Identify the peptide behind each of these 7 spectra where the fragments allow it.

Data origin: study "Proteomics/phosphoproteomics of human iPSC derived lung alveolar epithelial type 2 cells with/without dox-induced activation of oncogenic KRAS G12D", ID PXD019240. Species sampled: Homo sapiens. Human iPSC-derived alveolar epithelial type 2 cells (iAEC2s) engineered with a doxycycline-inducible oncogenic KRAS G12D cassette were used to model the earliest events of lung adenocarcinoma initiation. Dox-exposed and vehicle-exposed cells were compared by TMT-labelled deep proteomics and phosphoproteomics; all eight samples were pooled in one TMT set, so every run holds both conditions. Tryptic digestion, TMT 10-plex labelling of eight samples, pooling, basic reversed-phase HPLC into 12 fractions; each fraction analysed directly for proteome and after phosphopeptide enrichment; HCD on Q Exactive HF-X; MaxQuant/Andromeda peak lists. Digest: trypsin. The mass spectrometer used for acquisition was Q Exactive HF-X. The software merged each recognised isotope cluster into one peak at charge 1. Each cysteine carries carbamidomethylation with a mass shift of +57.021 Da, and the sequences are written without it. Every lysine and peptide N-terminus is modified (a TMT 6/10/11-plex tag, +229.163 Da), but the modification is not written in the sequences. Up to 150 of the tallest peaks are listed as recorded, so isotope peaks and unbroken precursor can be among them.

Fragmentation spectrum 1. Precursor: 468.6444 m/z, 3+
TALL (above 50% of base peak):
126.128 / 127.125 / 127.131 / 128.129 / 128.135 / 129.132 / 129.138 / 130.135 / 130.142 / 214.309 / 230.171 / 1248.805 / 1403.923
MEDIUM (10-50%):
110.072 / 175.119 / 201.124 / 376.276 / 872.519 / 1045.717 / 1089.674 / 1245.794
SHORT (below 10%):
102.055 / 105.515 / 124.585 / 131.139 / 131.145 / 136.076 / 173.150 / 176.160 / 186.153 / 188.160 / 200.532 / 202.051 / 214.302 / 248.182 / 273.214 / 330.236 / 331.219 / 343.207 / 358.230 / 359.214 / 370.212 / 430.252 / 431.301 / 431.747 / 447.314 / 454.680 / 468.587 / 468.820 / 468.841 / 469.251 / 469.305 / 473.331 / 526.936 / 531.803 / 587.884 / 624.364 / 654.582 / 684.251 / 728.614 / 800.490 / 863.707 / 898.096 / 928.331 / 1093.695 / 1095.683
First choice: EALGKAK (likely)
Measured neutral mass: 1402.911 Da
What each peak is: 1403.923 p, 127.131 reporter, 127.125 reporter, 129.132 reporter, 126.128 reporter, 128.129 reporter, 130.142 reporter, 129.138 reporter, 230.171 tag ion, 128.135 reporter, 130.135 reporter, 376.276 y1, 1045.717 y6, 331.219 a1, 447.314 y2, 131.139 reporter, 431.301 y4^2, 430.252 b2, 102.055 imm. E, 359.214 b1, 131.145 reporter

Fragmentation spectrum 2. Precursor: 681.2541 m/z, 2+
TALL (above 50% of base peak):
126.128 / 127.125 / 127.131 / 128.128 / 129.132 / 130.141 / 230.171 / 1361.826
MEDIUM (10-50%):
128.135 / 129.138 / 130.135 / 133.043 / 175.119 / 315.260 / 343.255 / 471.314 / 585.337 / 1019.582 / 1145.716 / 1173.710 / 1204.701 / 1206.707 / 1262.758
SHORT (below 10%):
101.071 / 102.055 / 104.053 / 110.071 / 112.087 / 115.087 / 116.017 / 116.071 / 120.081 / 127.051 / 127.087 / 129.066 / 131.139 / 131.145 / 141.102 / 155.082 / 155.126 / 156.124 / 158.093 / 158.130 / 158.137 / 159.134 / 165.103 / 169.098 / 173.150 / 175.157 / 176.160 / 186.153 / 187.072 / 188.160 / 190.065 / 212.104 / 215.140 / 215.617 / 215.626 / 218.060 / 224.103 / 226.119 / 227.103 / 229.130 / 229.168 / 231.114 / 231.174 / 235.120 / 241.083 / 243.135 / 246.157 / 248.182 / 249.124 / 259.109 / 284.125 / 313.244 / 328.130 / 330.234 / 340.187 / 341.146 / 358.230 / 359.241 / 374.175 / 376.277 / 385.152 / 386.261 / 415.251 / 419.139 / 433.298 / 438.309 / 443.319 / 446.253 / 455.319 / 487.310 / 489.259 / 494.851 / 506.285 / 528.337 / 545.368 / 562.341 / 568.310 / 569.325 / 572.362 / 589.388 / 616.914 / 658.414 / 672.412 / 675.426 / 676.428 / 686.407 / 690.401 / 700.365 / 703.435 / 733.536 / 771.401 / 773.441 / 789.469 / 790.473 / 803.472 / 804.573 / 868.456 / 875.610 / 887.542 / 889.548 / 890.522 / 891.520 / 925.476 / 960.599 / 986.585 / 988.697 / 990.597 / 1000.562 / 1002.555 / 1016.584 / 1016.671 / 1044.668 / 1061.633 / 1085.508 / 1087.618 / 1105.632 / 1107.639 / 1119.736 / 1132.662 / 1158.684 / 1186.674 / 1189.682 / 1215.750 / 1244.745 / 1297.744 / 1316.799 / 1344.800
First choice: unknown
Measured neutral mass: 1360.494 Da

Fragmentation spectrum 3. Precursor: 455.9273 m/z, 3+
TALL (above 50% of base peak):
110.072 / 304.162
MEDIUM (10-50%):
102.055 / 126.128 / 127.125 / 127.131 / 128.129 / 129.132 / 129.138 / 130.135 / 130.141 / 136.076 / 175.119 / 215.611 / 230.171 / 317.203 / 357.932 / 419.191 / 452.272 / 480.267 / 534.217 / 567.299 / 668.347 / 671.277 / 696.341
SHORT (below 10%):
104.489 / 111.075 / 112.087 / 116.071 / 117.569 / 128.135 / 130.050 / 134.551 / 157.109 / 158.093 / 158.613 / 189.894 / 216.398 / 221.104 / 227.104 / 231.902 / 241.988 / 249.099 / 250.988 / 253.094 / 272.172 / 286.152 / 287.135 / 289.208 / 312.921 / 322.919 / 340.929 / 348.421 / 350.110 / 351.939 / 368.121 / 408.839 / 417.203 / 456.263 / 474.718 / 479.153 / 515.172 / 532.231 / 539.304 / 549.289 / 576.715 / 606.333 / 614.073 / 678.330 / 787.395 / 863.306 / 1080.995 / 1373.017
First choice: no reliable match
Measured neutral mass: 1364.760 Da

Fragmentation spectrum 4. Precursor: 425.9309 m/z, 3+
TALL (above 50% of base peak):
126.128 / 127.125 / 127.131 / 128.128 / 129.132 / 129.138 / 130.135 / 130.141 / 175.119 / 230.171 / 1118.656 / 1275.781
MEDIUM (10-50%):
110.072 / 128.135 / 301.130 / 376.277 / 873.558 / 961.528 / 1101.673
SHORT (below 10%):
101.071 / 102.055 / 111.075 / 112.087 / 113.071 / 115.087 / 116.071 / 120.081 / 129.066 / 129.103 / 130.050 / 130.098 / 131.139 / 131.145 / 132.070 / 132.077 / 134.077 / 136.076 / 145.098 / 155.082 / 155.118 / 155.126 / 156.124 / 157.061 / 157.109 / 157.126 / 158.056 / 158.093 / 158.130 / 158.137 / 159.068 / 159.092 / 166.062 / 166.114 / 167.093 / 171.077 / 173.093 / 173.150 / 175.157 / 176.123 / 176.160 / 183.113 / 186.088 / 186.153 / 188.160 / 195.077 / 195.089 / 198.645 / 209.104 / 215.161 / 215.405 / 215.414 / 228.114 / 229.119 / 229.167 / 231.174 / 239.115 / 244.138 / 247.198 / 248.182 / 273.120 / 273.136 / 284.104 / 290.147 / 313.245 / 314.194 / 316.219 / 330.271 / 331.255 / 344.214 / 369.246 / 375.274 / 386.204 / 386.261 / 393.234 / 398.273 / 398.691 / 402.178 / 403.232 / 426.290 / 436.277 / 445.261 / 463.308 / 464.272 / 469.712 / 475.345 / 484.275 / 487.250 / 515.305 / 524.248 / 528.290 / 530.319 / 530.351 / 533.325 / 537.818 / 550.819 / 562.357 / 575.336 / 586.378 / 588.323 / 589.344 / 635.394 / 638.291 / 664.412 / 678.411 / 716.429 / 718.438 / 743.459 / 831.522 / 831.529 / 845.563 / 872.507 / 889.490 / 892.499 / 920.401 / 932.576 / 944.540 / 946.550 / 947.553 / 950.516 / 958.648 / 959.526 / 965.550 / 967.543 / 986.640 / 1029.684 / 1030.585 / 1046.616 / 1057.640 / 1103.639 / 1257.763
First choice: NTAKLDR (likely)
Measured neutral mass: 1274.771 Da
What each peak is: 1275.781 p, 175.119 y1, 129.132 reporter, 128.128 reporter, 127.131 reporter, 126.128 reporter, 130.141 reporter, 230.171 tag ion, 127.125 reporter, 130.135 reporter, 129.138 reporter, 128.135 reporter, 873.558 b4, 1101.673 b6, 845.563 a4, 112.087 imm. R-NH3, 158.093 y1-NH3, 445.261 b2, 344.214 b1, 958.648 a5, 986.640 b5, 932.576 y6, 176.123 y1 iso1, 273.120 y2-NH3, 231.174 tag ion iso1, 290.147 y2, 316.219 a1, 403.232 y3, 831.522 y5, 131.139 reporter, 386.204 y3-NH3, 131.145 reporter, 157.109 y1-H2O, 530.351 int TAK, 586.378 int KLD, 743.459 y4-NH3

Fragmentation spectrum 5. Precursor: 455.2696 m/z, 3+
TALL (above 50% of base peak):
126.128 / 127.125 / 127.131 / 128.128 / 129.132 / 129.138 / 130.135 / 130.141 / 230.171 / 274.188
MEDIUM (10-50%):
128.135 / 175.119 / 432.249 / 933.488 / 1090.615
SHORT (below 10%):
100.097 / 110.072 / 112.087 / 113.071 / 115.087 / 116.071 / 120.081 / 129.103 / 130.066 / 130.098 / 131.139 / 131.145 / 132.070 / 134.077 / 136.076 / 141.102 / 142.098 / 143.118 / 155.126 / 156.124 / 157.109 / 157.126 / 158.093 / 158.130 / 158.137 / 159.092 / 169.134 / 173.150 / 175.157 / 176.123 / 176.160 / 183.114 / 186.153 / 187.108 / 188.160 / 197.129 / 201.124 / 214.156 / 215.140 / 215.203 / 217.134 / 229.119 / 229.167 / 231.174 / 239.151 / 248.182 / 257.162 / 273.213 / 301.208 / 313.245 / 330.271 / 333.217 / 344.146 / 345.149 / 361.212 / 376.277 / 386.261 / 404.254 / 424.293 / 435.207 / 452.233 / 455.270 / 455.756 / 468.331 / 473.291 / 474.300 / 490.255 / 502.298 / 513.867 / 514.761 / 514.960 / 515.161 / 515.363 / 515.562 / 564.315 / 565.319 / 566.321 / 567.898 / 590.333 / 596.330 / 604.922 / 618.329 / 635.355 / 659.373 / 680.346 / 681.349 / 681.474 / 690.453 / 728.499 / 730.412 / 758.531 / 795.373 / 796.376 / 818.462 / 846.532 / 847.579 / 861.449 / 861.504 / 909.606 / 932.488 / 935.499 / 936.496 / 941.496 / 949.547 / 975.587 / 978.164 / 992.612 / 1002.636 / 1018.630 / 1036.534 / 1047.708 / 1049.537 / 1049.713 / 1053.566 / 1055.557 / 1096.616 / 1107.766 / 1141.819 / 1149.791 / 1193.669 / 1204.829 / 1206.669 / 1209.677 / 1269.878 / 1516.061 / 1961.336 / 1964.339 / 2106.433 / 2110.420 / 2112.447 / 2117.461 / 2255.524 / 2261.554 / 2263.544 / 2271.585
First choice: MAWKDVR (very likely)
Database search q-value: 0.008; Species: Homo sapiens; Measured neutral mass: 1362.787 Da
What each peak is: 129.132 reporter, 274.188 y2, 127.131 reporter, 127.125 reporter, 126.128 reporter, 128.128 reporter, 130.135 reporter, 130.141 reporter, 129.138 reporter, 230.171 tag ion, 175.119 y1, 1090.615 b5, 128.135 reporter, 432.249 b2, 361.212 b1, 158.093 y1-NH3, 257.162 y2-NH3, 333.217 a1, 975.587 b4, 159.092 imm. W, 231.174 tag ion iso1, 730.412 int AWKD, 618.329 b3, 112.087 imm. R-NH3, 455.270 p^3, 131.139 reporter, 659.373 int WKD, 131.145 reporter, 176.123 y1 iso1, 473.291 int KD, 404.254 a2, 590.333 a3, 502.298 y6^2, 157.109 y1-H2O

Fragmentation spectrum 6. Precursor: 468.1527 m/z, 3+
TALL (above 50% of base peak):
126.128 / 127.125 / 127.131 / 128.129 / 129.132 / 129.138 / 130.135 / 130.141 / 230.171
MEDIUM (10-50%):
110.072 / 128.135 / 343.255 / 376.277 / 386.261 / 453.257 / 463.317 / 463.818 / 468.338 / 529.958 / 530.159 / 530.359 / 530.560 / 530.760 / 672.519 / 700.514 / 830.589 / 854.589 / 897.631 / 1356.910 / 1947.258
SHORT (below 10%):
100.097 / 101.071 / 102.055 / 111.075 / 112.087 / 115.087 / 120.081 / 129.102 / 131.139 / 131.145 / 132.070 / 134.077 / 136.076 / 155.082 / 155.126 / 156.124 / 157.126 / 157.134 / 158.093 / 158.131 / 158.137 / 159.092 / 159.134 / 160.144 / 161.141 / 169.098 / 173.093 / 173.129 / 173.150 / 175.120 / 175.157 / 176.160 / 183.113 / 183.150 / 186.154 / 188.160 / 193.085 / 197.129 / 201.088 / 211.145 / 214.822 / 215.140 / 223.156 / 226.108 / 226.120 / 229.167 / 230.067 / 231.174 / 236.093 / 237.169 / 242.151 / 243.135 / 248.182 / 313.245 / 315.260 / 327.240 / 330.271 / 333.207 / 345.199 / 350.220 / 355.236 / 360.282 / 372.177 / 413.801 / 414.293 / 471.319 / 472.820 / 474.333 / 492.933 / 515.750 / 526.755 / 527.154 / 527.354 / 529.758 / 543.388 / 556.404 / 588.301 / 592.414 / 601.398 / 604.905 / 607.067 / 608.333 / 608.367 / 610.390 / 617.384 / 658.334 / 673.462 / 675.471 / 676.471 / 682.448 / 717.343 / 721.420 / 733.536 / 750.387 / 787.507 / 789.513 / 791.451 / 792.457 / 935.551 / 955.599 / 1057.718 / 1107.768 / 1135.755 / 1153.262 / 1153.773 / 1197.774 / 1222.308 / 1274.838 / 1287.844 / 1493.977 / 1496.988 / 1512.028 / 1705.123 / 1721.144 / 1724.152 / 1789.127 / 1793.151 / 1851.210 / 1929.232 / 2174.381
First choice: no confident match
Measured neutral mass: 1401.436 Da

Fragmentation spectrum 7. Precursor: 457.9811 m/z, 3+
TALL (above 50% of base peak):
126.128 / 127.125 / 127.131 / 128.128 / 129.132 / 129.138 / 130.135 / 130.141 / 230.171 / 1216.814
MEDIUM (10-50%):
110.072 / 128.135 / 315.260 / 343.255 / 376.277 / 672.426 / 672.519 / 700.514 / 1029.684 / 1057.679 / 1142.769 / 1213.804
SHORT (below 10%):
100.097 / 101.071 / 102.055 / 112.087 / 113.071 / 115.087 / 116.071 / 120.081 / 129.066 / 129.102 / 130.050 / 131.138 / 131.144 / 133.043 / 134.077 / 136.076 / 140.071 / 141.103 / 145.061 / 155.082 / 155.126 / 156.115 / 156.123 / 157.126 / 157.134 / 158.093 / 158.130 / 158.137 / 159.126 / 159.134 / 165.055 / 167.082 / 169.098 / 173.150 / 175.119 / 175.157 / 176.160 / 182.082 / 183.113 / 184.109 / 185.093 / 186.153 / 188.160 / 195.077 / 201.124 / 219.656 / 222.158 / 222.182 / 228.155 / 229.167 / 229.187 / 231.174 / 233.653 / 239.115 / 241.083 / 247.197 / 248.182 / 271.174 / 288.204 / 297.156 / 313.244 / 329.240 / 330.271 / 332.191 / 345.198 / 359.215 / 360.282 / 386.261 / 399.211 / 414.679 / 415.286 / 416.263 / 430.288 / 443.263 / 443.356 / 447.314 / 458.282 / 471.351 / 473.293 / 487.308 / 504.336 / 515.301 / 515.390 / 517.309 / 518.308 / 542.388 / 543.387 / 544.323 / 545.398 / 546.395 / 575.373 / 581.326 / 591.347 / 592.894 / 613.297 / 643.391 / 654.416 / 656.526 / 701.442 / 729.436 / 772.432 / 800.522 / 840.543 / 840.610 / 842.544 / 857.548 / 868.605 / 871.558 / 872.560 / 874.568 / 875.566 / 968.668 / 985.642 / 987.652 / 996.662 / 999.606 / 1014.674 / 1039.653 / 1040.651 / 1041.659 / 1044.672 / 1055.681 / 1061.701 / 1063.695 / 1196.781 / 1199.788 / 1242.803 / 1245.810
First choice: unknown
Measured neutral mass: 1370.921 Da